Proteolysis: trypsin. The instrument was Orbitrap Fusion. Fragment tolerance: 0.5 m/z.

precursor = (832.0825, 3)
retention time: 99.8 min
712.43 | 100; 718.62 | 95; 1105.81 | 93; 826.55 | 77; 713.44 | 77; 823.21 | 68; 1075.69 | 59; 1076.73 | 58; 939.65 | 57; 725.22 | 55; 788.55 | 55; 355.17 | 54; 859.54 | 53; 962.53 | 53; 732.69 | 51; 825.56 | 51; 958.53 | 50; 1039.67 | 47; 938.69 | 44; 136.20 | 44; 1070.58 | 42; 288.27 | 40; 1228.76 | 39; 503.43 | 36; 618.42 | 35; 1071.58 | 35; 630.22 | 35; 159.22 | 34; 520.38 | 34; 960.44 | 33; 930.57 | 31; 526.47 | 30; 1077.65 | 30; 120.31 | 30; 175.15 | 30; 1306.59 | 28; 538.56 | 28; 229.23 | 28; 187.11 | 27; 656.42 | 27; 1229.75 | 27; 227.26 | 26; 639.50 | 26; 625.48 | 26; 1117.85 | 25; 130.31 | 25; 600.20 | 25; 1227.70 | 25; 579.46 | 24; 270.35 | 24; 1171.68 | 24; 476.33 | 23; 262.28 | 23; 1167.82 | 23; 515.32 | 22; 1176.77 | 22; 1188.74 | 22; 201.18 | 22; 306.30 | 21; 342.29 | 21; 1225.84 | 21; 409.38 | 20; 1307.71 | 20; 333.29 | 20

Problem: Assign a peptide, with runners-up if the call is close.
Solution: ASLHPDDLLLLSNFVM(ox)SSESFR
Posterior probability: 0.99

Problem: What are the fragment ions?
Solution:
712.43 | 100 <y(6)>; 718.62 | 95 <unknown>; 1105.81 | 93 <unknown>; 826.55 | 77 <precursor-H2O+++>; 713.44 | 77 <unknown>; 823.21 | 68 <unknown>; 1075.69 | 59 <b(10)>; 1076.73 | 58 <unknown>; 939.65 | 57 <unknown>; 725.22 | 55 <unknown>; 788.55 | 55 <unknown>; 355.17 | 54 <unknown>; 859.54 | 53 <y(7)>; 962.53 | 53 <b(9)>; 732.69 | 51 <unknown>; 825.56 | 51 <unknown>; 958.53 | 50 <y(8)>; 1039.67 | 47 <unknown>; 938.69 | 44 <unknown>; 136.20 | 44 <unknown>; 1070.58 | 42 <unknown>; 288.27 | 40 <unknown>; 1228.76 | 39 <unknown>; 503.43 | 36 <unknown>; 618.42 | 35 <unknown>; 1071.58 | 35 <unknown>; 630.22 | 35 <unknown>; 159.22 | 34 <b(2)>; 520.38 | 34 <unknown>; 960.44 | 33 <unknown>; 930.57 | 31 <unknown>; 526.47 | 30 <unknown>; 1077.65 | 30 <unknown>; 120.31 | 30 <imm F>; 175.15 | 30 <y(1)>; 1306.59 | 28 <y(11)>; 538.56 | 28 <b(10)++>; 229.23 | 28 <unknown>; 187.11 | 27 <unknown>; 656.42 | 27 <unknown>; 1229.75 | 27 <unknown>; 227.26 | 26 <unknown>; 639.50 | 26 <unknown>; 625.48 | 26 <y(5)>; 1117.85 | 25 <unknown>; 130.31 | 25 <unknown>; 600.20 | 25 <unknown>; 1227.70 | 25 <unknown>; 579.46 | 24 <unknown>; 270.35 | 24 <unknown>; 1171.68 | 24 <unknown>; 476.33 | 23 <unknown>; 262.28 | 23 <unknown>; 1167.82 | 23 <unknown>; 515.32 | 22 <unknown>; 1176.77 | 22 <unknown>; 1188.74 | 22 <b(11)>; 201.18 | 22 <unknown>; 306.30 | 21 <unknown>; 342.29 | 21 <unknown>; 1225.84 | 21 <unknown>; 409.38 | 20 <y(3) or b(4)>; 1307.71 | 20 <y(11) M+1>; 333.29 | 20 <unknown>

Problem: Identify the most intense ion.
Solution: m/z: 712.43 | Ion: y(6) | Description: the last 6 residues (SSESFR), charge 1+